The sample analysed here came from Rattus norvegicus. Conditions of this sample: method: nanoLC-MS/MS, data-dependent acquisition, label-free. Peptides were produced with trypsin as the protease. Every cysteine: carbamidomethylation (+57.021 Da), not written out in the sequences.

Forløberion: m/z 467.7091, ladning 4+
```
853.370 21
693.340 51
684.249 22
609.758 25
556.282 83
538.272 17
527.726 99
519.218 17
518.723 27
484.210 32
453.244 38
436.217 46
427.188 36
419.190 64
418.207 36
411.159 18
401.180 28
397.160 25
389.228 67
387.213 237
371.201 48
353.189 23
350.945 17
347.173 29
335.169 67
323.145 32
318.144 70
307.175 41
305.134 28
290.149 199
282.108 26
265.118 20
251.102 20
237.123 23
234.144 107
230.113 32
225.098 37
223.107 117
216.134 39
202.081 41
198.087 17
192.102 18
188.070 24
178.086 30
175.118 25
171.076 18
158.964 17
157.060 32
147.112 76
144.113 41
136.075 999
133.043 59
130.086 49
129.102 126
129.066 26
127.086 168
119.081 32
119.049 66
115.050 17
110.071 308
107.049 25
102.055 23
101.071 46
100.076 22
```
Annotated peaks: y1 (147.112), y2 (234.144), y3 (371.201), y5 (556.282), y6 (693.340), y6²⁺ (347.173), y7 (853.370), y7²⁺ (427.188), y8²⁺ (484.210), y8³⁺ (323.145), y9²⁺ (527.726), b2 (335.169), b3 (436.217), y1-H2O (129.102), y1-NH3 (130.086), y2-H2O (216.134), y3-H2O (353.189), y5-H2O (538.272), y9-H2O²⁺ (518.723), y9-NH3²⁺ (519.218), b2-NH3 (318.144), b3-H2O (418.207), b3-NH3 (419.190), a1 (144.113), a2 (307.175), SN internal (202.081), SY-CO internal (223.107), HS internal (225.098), TQ internal (230.113), YT-CO internal (237.123), SY internal (251.102), YT internal (265.118), imm Q (101.071), imm H (110.071), imm C(cam) (133.043), imm Y (136.075)
Candidates: {"[+43.0058]-KYTQSYSNCHGQHSK": "65%", "K[+43.0058]YTQSYSNCHGQHSK": "20%"}
Localization is not certain.
Neutral mass: 1866.807 Da